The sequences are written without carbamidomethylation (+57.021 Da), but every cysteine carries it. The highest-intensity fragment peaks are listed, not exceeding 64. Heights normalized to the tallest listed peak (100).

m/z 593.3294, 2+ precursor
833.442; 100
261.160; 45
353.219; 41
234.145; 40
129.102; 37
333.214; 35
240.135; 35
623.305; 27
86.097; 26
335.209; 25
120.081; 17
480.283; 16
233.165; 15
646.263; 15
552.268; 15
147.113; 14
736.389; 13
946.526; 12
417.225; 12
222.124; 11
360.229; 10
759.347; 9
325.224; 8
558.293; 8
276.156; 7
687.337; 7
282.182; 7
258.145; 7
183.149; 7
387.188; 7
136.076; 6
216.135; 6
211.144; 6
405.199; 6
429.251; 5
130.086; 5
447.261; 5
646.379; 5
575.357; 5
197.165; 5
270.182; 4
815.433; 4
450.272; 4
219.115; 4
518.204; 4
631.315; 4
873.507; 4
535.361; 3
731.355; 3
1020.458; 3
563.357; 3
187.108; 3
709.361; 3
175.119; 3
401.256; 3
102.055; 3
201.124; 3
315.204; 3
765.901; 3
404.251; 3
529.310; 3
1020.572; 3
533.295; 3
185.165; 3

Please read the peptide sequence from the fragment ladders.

Precursor m/z = 593.3294, charge = 2+, neutral mass = 1184.644 Da.

y series | from C-terminus | start H2O + H+ (19.018):
y1 147.113: +128.095 = K
y2 276.156: +129.043 = E
y3 405.199: +129.043 = E
y4 552.268: +147.069 = F
y5 623.305: +71.037 = A
y6 736.389: +113.084 = L/I
y7 833.442: +97.053 = P
y8 946.526: +113.084 = L/I
Step from the final y ion to the whole peptide (MH+): 239.13 = residues not identified by this step

b ladder, starting at 1.007 for a proton, read from the N-terminus:
b(n) 240.135: +239.128 = residues not identified by this step
b(n) 353.219: +113.084 = L/I
b(n) 450.272: +97.053 = P
b(n) 563.357: +113.085 = L/I

Sequence with mass gaps: <gap 239.128>LPLAFEEK. I and L are not distinguished.

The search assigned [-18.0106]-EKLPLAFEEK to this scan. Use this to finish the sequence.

- [-18.0106]-EK: calculated 239.127, observed 239.128
Whole peptide: calculated 1184.644 Da, measured 1184.644.

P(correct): 0.99
Peak identities: 147.113 y1, 276.156 y2, 405.199 y3, 552.268 y4, 623.305 y5, 736.389 y6, 833.442 y7, 417.225 y7 2+, 946.526 y8, 240.135 b2, 353.219 b3, 450.272 b4, 563.357 b5, 282.182 b5 2+, 129.102 y1-H2O, 130.086 y1-NH3, 258.145 y2-H2O, 387.188 y3-H2O, 815.433 y7-H2O, 222.124 b2-H2O, 335.209 b3-H2O, 325.224 a3, 535.361 a5, 183.149 internal LP-CO, 211.144 internal LP, 219.115 internal AF, 429.251 internal PLAF, 558.293 internal PLAFE, 687.337 internal PLAFEE, 86.097 L/I immonium, 102.055 E immonium, 120.081 F immonium